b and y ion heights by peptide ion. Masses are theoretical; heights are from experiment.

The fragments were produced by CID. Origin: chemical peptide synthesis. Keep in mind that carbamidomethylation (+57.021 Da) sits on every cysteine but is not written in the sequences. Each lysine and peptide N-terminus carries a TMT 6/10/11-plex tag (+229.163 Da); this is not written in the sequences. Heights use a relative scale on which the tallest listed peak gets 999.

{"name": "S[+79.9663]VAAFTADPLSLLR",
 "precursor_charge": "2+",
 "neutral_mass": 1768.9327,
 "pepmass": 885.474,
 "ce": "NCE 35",
 "x": [397.169, 488.319, 567.274, 638.311, 687.393, 698.456, 785.380, 813.483, 957.464, 985.568, 1072.491, 1132.636, 1203.673, 1274.710, 1373.779],
 "RelativeIntensity": [30, 20, 40, 80, 30, 999, 70, 40, 10, 90, 410, 90, 60, 80, 60],
 "ann": ["b1+", "y4+", "b3+", "b4+", "y13++", "y6+", "b5+", "y7+", "b7+", "y9+", "b8+", "y10+", "y11+", "y12+", "y13+"]}

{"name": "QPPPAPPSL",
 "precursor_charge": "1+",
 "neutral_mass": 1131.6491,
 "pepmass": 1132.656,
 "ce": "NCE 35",
 "x": [358.229, 413.239, 581.329, 678.382, 720.424, 775.435, 1001.562],
 "RelativeIntensity": [20, 100, 30, 100, 100, 999, 30],
 "ann": ["b1+", "y4+", "y6+", "y7+", "b5+", "y8+", "b8+"]}

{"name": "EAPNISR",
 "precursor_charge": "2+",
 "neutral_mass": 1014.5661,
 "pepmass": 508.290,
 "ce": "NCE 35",
 "x": [175.119, 245.143, 262.151, 359.213, 375.235, 430.250, 489.278, 527.303, 586.331, 641.346, 657.368, 754.430, 841.462],
 "RelativeIntensity": [440, 230, 70, 659, 240, 889, 120, 30, 589, 939, 999, 699, 759],
 "ann": ["y1+", "y4++", "y2+", "b1+", "y3+", "b2+", "y4+", "b3+", "y5+", "b4+", "y6+", "b5+", "b6+"]}

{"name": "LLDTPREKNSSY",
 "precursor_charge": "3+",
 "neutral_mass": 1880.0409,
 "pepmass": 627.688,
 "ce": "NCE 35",
 "x": [343.254, 456.338, 463.287, 527.808, 556.799, 571.365, 605.325, 655.849, 672.413, 713.362, 769.466, 827.446, 956.489],
 "RelativeIntensity": [50, 50, 10, 20, 30, 929, 80, 999, 50, 30, 50, 40, 30],
 "ann": ["b1+", "b2+", "b6++", "b7++", "y7++", "b3+", "y8++", "y9++", "b4+", "y10++", "b5+", "y5+", "y6+"]}

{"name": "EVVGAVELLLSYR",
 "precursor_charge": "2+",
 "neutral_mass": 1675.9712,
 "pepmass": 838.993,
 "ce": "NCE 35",
 "x": [338.182, 359.213, 382.737, 425.214, 458.281, 532.311, 538.298, 557.350, 610.356, 614.371, 651.382, 659.890, 685.408, 764.466, 784.477, 893.509, 913.519, 992.578, 1026.603, 1063.615, 1120.636, 1139.687, 1219.704, 1252.771, 1318.773, 1339.803, 1502.867],
 "RelativeIntensity": [46, 538, 31, 215, 553, 46, 123, 553, 92, 307, 108, 77, 369, 999, 292, 184, 476, 215, 307, 184, 815, 215, 645, 215, 446, 46, 92],
 "ann": ["y2+", "b1+", "y6++", "y3+", "b2+", "y9++", "y4+", "b3+", "y11++", "b4+", "y5+", "y12++", "b5+", "y6+", "b6+", "y7+", "b7+", "y8+", "b8+", "y9+", "y10+", "b9+", "y11+", "b10+", "y12+", "b11+", "b12+"]}

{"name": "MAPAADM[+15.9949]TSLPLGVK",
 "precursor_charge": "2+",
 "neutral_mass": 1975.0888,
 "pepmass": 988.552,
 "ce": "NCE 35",
 "x": [361.211, 376.276, 432.248, 532.366, 600.338, 671.375, 742.502, 786.402, 855.586, 942.619, 1043.666, 1121.517, 1190.702, 1234.601, 1444.738, 1544.856, 1600.828],
 "RelativeIntensity": [133, 200, 333, 200, 67, 67, 999, 533, 133, 133, 67, 67, 266, 266, 67, 200, 67],
 "ann": ["b1+", "y1+", "b2+", "y3+", "b4+", "b5+", "y5+", "b6+", "y6+", "y7+", "y8+", "b9+", "y9+", "b10+", "b12+", "y13+", "b14+"]}

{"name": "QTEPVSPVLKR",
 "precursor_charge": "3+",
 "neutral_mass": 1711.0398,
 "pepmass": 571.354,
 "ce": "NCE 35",
 "x": [175.119, 266.692, 323.234, 358.229, 421.295, 459.276, 464.811, 514.345, 532.377, 562.871, 588.319, 627.393, 645.461, 677.916, 685.372, 769.471, 784.440, 841.582, 871.472, 928.614, 968.525, 1067.593, 1124.735],
 "RelativeIntensity": [60, 40, 30, 180, 170, 100, 200, 10, 30, 999, 779, 120, 30, 450, 60, 629, 160, 100, 140, 70, 20, 20, 70],
 "ann": ["y1+", "y2++", "y3++", "b1+", "y5++", "b2+", "y6++", "y7++", "y2+", "y8++", "b3+", "y9++", "y3+", "y10++", "b4+", "b10++", "b5+", "y5+", "b6+", "y6+", "b7+", "b8+", "y8+"]}

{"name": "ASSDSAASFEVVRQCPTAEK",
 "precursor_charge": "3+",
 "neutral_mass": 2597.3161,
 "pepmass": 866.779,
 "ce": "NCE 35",
 "x": [301.207, 376.276, 388.239, 475.271, 505.318, 576.355, 590.298, 609.827, 659.361, 677.330, 708.895, 748.367, 768.896, 773.416, 774.456, 819.405, 832.926, 846.951, 890.467, 906.437, 912.941, 925.985, 934.487, 961.504, 1005.020, 1011.991, 1047.510, 1053.505, 1062.545, 1106.049, 1112.031, 1149.565, 1182.548, 1218.646, 1281.616, 1317.715, 1380.684],
 "RelativeIntensity": [51, 175, 31, 41, 72, 72, 494, 31, 62, 93, 371, 103, 124, 41, 350, 165, 72, 82, 103, 82, 124, 72, 113, 113, 999, 41, 124, 62, 185, 134, 299, 319, 155, 21, 62, 21, 41],
 "ann": ["b1+", "y1+", "b2+", "b3+", "y2+", "y3+", "b4+", "y8++", "y9++", "b5+", "y10++", "b6+", "b13++", "y11++", "y5+", "b7+", "b14++", "y12++", "y13++", "b8+", "b15++", "y14++", "y6+", "y15++", "y16++", "b17++", "b18++", "b9+", "y7+", "y18++", "b19++", "y19++", "b10+", "y8+", "b11+", "y9+", "b12+"]}

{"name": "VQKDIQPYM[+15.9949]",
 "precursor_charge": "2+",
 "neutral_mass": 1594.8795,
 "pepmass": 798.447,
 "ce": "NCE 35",
 "x": [329.239, 426.169, 457.297, 465.295, 521.837, 554.228, 585.866, 634.331, 667.312, 715.924, 782.339, 814.555, 929.582, 1042.666, 1139.597, 1170.725, 1267.777, 1430.841],
 "RelativeIntensity": [90, 410, 30, 350, 100, 30, 999, 140, 50, 939, 30, 30, 280, 180, 20, 899, 30, 10],
 "ann": ["b1+", "y3+", "b2+", "b4++", "b5++", "y4+", "b6++", "y8++", "y5+", "b8++", "y6+", "b3+", "b4+", "b5+", "y7+", "b6+", "b7+", "b8+"]}

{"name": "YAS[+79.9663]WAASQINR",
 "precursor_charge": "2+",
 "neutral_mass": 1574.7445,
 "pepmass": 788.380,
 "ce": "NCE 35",
 "x": [289.162, 344.690, 380.209, 393.234, 402.246, 464.271, 473.249, 530.305, 556.748, 592.266, 617.337, 631.269, 688.374, 759.411, 817.348, 888.385, 945.490, 959.423, 1046.455, 1112.488, 1174.513, 1183.526, 1287.597, 1401.640],
 "RelativeIntensity": [50, 130, 10, 140, 110, 240, 250, 140, 110, 100, 539, 160, 330, 999, 120, 250, 739, 190, 50, 100, 20, 50, 90, 150],
 "ann": ["y2+", "y6++", "y7++", "b1+", "y3+", "b2+", "y8++", "y4+", "y9++", "y10++", "y5+", "b3+", "y6+", "y7+", "b4+", "b5+", "y8+", "b6+", "b7+", "y9+", "b8+", "y10+", "b9+", "b10+"]}

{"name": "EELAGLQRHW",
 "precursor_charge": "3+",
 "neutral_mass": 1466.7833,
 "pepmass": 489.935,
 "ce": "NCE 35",
 "x": [205.097, 313.662, 342.156, 359.213, 370.204, 398.714, 434.233, 498.257, 563.825, 601.339, 626.316, 632.354, 672.377, 729.398, 739.400, 796.421, 842.482, 867.458, 970.541],
 "RelativeIntensity": [120, 40, 60, 90, 100, 200, 120, 100, 400, 280, 350, 999, 180, 350, 50, 160, 40, 30, 10],
 "ann": ["y1+", "y4++", "y2+", "b1+", "y5++", "y6++", "y7++", "y3+", "b8++", "b3+", "y4+", "b9++", "b4+", "b5+", "y5+", "y6+", "b6+", "y7+", "b7+"]}

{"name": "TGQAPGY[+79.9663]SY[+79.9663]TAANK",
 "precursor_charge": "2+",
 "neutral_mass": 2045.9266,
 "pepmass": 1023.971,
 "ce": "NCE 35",
 "x": [331.218, 376.276, 388.239, 490.319, 516.298, 561.356, 587.335, 632.393, 682.280, 684.388, 730.807, 733.441, 741.409, 766.325, 858.865, 976.470, 984.439, 1063.502, 1071.471, 1306.532, 1314.501, 1363.553, 1415.548, 1460.606, 1486.585, 1531.643, 1557.623, 1671.665, 1716.723],
 "RelativeIntensity": [40, 80, 60, 90, 410, 100, 629, 70, 20, 20, 40, 70, 30, 20, 10, 170, 999, 70, 10, 40, 20, 200, 20, 609, 20, 80, 50, 50, 30],
 "ann": ["b1+", "y1+", "b2+", "y2+", "b3+", "y3+", "b4+", "y4+", "y9++", "b5+", "y10++", "y5+", "b6+", "y11++", "y13++", "y6+", "b7+", "y7+", "b8+", "y8+", "b9+", "y9+", "b10+", "y10+", "b11+", "y11+", "b12+", "b13+", "y13+"]}

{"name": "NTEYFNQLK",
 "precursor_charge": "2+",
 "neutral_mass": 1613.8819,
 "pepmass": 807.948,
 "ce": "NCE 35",
 "x": [344.213, 376.276, 445.261, 489.360, 574.303, 617.418, 731.461, 737.367, 878.530, 884.435, 998.478, 1041.593, 1126.537, 1170.636, 1239.621, 1271.683],
 "RelativeIntensity": [300, 809, 240, 509, 979, 280, 609, 599, 659, 450, 350, 999, 579, 360, 619, 440],
 "ann": ["b1+", "y1+", "b2+", "y2+", "b3+", "y3+", "y4+", "b4+", "y5+", "b5+", "b6+", "y6+", "b7+", "y7+", "b8+", "y8+"]}